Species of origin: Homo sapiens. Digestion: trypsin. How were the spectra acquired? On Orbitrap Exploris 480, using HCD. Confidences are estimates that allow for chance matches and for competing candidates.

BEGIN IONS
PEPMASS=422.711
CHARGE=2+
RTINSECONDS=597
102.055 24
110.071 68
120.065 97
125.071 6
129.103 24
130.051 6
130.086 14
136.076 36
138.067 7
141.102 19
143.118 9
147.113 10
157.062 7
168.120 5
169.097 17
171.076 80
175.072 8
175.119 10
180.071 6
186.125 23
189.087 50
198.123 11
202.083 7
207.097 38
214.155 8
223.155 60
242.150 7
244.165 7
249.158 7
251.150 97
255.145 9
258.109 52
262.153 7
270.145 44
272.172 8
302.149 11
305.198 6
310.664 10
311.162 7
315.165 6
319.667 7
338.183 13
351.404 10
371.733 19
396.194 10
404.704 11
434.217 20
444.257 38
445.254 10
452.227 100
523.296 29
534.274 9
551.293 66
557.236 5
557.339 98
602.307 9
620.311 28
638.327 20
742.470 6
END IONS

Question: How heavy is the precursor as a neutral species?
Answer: 843.407 Da, from (m/z − 1.00728) × 2.

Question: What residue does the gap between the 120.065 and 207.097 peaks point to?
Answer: Measured gap 87.032 versus residue mass 87.032: a match to serine (S).

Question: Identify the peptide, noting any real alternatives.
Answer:
- HLSNVSST (prob. 0.99)

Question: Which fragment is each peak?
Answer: 452.227 b4, 251.150 b2, 120.065 y1, 110.071 imm(H), 551.293 b5, 223.155 a2, 189.087 y2-H2O, 207.097 y2, 523.296 a5, 620.311 b6-H2O, 102.055 y1-H2O, 434.217 b4-H2O, 638.327 b6, 338.183 b3, 310.664 b6-H2O 2+, 534.274 b5-NH3, 175.072 SS internal, 319.667 b6 2+, 202.083 SN internal, 157.062 SS-H2O internal, 315.165 LSN internal

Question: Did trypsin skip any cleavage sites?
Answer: There are none.

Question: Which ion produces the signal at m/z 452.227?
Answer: The ion b4 gives the peak at m/z 452.227; it corresponds to the first 4 residues (HLSN), charge 1+.

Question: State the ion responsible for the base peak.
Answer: The annotation at m/z 452.227 is b4, which stands for the first 4 residues (HLSN), charge 1+.

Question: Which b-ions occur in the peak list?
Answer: b2, b3, b4, b5 and b6.